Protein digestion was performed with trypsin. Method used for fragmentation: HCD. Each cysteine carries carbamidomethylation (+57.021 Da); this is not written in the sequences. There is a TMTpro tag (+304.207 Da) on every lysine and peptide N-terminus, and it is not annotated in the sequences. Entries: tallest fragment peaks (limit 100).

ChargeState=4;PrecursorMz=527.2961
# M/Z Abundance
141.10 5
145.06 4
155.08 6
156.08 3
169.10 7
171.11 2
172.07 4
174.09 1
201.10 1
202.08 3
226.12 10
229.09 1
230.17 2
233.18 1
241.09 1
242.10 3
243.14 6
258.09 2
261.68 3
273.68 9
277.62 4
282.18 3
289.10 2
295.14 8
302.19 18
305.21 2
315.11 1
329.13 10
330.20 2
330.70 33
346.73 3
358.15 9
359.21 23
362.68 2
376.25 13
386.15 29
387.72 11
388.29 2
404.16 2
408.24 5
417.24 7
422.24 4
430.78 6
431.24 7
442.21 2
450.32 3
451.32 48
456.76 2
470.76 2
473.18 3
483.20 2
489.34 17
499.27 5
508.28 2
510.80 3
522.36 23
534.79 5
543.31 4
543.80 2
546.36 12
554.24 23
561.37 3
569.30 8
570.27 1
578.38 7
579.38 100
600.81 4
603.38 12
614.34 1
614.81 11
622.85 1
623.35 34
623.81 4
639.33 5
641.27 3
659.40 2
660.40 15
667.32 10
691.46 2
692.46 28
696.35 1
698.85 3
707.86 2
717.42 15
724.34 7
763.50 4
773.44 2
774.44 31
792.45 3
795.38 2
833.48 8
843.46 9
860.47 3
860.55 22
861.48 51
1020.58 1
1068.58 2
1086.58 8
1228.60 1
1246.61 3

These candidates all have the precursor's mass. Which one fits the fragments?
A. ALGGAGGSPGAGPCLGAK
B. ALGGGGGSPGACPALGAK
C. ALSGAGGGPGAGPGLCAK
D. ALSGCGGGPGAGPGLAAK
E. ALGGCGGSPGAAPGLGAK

ALGGGGGSPGACPALGAK, labeled B. In terms of matched b and y ions, the counts are 10 for A, 22 for B, 5 for C, 9 for D and 10 for E.

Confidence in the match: 0.99
Marked peaks: 451.32 y1+, 522.36 y2+, 261.68 y2++, 579.38 y3+, 692.46 y4+, 346.73 y4++, 763.50 y5+, 860.55 y6+, 430.78 y6++, 1020.58 y7+, 510.80 y7++, 623.35 y10++, 376.25 b1+, 489.34 b2+, 546.36 b3+, 603.38 b4+, 660.40 b5+, 717.42 b6+, 774.44 b7+, 861.48 b8+, 1086.58 b11+, 1246.61 b12+, 561.37 y3-H2O+, 843.46 b8-H2O+, 1068.58 b11-H2O+, 1228.60 b12-H2O+, 833.48 a8+, 141.10 internal-PA-CO, 145.06 internal-GS, 155.08 internal-PG, 169.10 internal-PA, 171.11 internal-LG, 172.07 internal-GGG, 202.08 internal-GGS, 226.12 internal-PGA, 229.09 internal-GGGG, 258.09 internal-CP, 282.18 internal-PAL, 289.10 internal-GAC, 329.13 internal-ACP, 386.15 internal-PGAC, 442.21 internal-CPAL, 483.20 internal-PGACP, 554.24 internal-PGACPA, 305.21 tag ion